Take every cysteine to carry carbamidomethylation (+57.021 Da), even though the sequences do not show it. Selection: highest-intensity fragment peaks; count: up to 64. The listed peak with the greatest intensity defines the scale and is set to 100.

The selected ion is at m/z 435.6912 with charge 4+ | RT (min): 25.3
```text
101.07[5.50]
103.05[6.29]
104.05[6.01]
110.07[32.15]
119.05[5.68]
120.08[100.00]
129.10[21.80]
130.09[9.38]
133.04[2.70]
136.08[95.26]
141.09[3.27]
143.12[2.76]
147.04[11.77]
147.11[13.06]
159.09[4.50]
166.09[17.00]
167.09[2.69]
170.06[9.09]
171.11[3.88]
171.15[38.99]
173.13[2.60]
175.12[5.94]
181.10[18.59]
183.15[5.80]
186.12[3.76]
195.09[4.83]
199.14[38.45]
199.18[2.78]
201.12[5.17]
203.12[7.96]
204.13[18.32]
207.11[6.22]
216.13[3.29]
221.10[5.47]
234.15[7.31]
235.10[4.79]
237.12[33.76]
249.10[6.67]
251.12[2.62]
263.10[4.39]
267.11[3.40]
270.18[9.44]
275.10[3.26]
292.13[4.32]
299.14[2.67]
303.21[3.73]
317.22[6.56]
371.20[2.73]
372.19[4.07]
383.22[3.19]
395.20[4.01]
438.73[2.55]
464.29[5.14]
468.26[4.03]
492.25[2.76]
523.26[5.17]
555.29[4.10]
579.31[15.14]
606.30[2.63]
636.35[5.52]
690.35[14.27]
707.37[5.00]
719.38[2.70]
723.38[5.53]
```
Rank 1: EHYYCFHGHQFSK (very weak)
Neutral mass: 1738.736 Da
Fragment assignments: 120.08 is F immonium | 136.08 is Y immonium | 110.07 is H immonium | 129.10 is y1-H2O | 147.11 is y1 | 130.09 is y1-NH3 | 234.15 is y2 | 249.10 is b2-H2O | 101.07 is Q immonium | 267.11 is b2 | 216.13 is y2-H2O | 492.25 is y4-NH3 | 133.04 is C(cam) immonium

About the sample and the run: Sampled organism(s): Salmo salar. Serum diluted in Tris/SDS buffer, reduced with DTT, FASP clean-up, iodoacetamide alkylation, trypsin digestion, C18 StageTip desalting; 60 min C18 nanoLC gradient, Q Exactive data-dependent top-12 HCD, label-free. The sample: material: blood serum. Enzymatic digestion was performed using trypsin. Precursors were fragmented using HCD; instrument: Q Exactive.